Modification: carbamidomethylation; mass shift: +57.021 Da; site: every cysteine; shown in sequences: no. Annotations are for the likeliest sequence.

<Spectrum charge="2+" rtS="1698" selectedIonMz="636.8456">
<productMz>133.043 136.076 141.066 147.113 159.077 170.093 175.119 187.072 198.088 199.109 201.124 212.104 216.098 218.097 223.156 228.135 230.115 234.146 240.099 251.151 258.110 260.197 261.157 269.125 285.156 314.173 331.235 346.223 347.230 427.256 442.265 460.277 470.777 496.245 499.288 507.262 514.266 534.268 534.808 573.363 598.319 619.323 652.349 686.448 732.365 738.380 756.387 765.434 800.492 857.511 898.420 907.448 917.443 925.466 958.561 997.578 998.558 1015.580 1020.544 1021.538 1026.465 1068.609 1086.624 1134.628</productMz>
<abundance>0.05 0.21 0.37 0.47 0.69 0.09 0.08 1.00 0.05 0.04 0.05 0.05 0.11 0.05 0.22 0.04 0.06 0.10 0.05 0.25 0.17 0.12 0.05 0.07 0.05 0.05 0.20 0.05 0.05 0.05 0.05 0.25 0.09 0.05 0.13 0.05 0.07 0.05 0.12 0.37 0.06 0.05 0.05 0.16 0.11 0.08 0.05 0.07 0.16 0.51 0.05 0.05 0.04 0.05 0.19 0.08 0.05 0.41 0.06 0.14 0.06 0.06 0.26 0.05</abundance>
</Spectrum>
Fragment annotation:
m/z 147.113: y1
m/z 159.077: a2
m/z 187.072: b2
m/z 198.088: GTG-H2O internal
m/z 216.098: GTG internal
m/z 228.135: NI internal
m/z 230.115: a3
m/z 240.099: b3-H2O
m/z 258.110: b3
m/z 260.197: y2
m/z 285.156: GNI internal
m/z 314.173: IEA internal
m/z 331.235: y3
m/z 427.256: IIEA internal
m/z 442.265: y4-H2O
m/z 460.277: y4
m/z 470.777: y9-H2O(2+)
m/z 499.288: y10-H2O(2+)
m/z 534.808: y11-H2O(2+)
m/z 573.363: y5
m/z 686.448: y6
m/z 800.492: y7
m/z 857.511: y8
m/z 958.561: y9
m/z 997.578: y10-H2O
m/z 998.558: y10-NH3
m/z 1015.580: y10
m/z 1068.609: y11-H2O
m/z 1086.624: y11
Call: GEAGTGNIIEAIK (prob. 99%)
Modifications: none
Explained intensity: 67%
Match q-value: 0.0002
Order taken from the database: G1-E2

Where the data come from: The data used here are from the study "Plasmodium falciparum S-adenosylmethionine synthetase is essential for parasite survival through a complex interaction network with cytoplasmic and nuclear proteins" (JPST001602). Recorded for this sample: organism: Plasmodium falciparum; strain: NF54; extract: streptavidin pull-down of biotinylated proteins; method: nanoLC-MS/MS Orbitrap Exploris 480 DDA positive mode. Proteolytic enzyme: trypsin. Frag. method: HCD.